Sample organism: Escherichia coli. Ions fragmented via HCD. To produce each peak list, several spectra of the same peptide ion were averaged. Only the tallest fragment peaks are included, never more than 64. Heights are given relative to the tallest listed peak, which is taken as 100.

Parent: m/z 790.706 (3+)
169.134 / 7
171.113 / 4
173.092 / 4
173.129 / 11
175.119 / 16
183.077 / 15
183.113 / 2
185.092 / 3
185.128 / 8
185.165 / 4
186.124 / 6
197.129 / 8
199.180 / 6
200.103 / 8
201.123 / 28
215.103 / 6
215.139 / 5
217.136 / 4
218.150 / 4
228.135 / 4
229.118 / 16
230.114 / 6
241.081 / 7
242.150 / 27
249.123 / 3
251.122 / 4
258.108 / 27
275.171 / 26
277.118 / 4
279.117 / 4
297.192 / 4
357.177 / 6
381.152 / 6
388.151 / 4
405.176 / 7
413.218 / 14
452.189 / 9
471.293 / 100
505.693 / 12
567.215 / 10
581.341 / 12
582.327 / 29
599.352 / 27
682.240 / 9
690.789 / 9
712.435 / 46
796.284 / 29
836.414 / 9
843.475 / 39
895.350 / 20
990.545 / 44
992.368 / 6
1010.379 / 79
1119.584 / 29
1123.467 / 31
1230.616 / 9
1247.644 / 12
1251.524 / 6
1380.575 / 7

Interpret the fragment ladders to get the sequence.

The precursor at m/z 790.706, charge 3+, has a neutral mass of 2369.096 Da.

Start at 19.018 (water plus a proton) and follow the y series from the C-terminus:
y2 218.150: +199.132 = a mass that would fit A + K
y3 275.171: +57.021 = G
y5 471.293: +196.122 = a mass that would fit P + V
y6 599.352: +128.059 = Q
y7 712.435: +113.083 = L/I
y8 843.475: +131.040 = M
y9 990.545: +147.070 = F
y10 1119.584: +129.039 = E
y11 1247.644: +128.060 = Q
Remaining mass between the last y ion and MH+: 1122.46 = residues not identified by this step

b-ion ladder, read starting at the N-terminus, from a single proton (1.007):
b 381.152: +380.145 = residues not identified by this step
b 452.189: +71.037 = A
b 567.215: +115.026 = D
b 682.240: +115.025 = tentatively D
b 796.284: +114.044 = N
b 895.350: +99.066 = V
b 1010.379: +115.029 = D
b 1123.467: +113.088 = L/I
b 1251.524: +128.057 = Q
b 1380.575: +129.051 = E

From these steps alone: [380.145 Da]AD[115.025 Da]NVDLQEFMLQ[196.122 Da]G[199.132 Da]. L is written for L/I.

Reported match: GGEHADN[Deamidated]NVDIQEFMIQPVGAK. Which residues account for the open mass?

380.145: GGEH, 380.144 by calculation
115.025: N[Deamidated], 115.027 by calculation
196.122: PV, 196.121 by calculation
199.132: AK, 199.132 by calculation
The peptide's calculated mass is 2369.096 Da.

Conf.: probable
Not ruled out: GGEHADNN[Deamidated]VDIQEFMIQPVGAK (outside chance)
Labelled peaks (top candidate): internal PV-CO = 169.13, internal PV = 197.13, y2-NH3 = 201.12, internal VD = 215.10, y2 = 218.15, internal VGA = 228.14, internal DI = 229.12, internal QE-CO = 230.11, internal IQ = 242.15, internal EF-CO = 249.12, internal FM-CO = 251.12, internal QE = 258.11, y3 = 275.17, internal EF = 277.12, internal FM = 279.12, internal DIQ = 357.18, b4 = 381.15, internal QEF = 405.18, b5 = 452.19, y5 = 471.29, b10^2 = 505.69, b6 = 567.22, y6-NH3 = 582.33, y6 = 599.35, b7 = 682.24, b13^2 = 690.79, y7 = 712.44, b8 = 796.28, y8 = 843.48, b9 = 895.35, y9 = 990.55, b10-H2O = 992.37, b10 = 1010.38, y10 = 1119.58, b11 = 1123.47, y11-NH3 = 1230.62, y11 = 1247.64, b12 = 1251.52, b13 = 1380.58